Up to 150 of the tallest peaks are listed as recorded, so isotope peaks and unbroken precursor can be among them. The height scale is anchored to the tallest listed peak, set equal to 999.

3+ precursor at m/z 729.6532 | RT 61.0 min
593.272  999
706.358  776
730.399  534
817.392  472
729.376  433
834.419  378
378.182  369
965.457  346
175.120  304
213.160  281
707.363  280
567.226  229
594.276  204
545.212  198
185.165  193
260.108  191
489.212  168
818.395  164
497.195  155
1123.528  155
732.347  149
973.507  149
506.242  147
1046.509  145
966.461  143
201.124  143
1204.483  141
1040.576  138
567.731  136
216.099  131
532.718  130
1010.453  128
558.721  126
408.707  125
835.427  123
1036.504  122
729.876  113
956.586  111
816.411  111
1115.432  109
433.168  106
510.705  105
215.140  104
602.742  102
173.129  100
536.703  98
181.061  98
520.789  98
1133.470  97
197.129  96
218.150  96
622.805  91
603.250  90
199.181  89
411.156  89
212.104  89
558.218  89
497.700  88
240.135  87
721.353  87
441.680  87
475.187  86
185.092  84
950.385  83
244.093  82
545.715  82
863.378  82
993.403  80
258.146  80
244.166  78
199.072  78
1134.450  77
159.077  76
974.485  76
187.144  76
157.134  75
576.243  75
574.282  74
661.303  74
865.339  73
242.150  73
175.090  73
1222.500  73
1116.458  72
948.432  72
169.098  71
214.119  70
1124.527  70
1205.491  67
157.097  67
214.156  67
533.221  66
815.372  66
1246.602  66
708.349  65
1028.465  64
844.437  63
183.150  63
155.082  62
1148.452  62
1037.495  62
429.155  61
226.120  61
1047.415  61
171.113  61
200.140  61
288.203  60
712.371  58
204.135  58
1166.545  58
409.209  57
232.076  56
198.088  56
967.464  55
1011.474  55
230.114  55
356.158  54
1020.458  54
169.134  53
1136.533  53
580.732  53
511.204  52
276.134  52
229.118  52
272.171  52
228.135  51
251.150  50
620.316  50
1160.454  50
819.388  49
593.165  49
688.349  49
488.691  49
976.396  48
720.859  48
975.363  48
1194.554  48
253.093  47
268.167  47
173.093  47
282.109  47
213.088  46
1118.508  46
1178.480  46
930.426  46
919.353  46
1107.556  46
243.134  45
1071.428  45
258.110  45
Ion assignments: 159.077 is b2 | 169.134 is internal VP-CO | 187.144 is internal TI-CO | 197.129 is internal VP | 198.088 is internal SQ-H2O | 200.140 is y2-H2O | 201.124 is y2-NH3 | 212.104 is internal ASA-H2O | 214.156 is internal IQ-CO | 215.140 is internal TI | 216.099 is internal SQ | 218.150 is y2 | 230.114 is internal ASA | 232.076 is internal C[+57.0215]A | 240.135 is b3-H2O | 242.150 is internal IQ | 258.146 is b3 | 260.108 is internal MQ | 378.182 is y3 | 408.707 is y7-H2O 2+ | 409.209 is y7-H2O 2+ iso1 | 489.212 is y4-NH3 | 506.242 is y4 | 576.243 is y5-NH3 | 593.272 is y5 | 594.276 is y5 iso1 | 688.349 is y6-H2O | 706.358 is y6 | 707.363 is y6 iso1 | 816.411 is y7-H2O | 817.392 is y7-NH3 | 818.395 is y7-NH3 iso1 | 834.419 is y7 | 835.427 is y7 iso1 | 865.339 is b8 | 948.432 is y8-NH3 | 965.457 is y8 | 966.461 is y8 iso1 | 967.464 is y8 iso2 | 993.403 is b9 | 1036.504 is y9 | 1047.415 is b10-NH3 | 1123.528 is y10 | 1124.527 is y10 iso1 | 1194.554 is y11 | 1204.483 is b12-H2O | 1205.491 is b12-H2O iso1 | 1222.500 is b12
First choice: ASVPTIQDQASAMQLSQC[+57.0215]AK with an iron(III) ion in place of three protons (+52.911 Da); the site is not settled
Probability correct: 0.90
Source protein: Talin-1 (TLN1, Q9Y490)
Taxon: Homo sapiens
Observed mass: 2185.938 Da

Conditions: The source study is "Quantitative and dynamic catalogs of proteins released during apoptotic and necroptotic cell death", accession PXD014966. Sample source (organism): Homo sapiens. Conditions of this sample: time: 1 h; method: label-free. Digestion: trypsin. Fragmentation technique: HCD.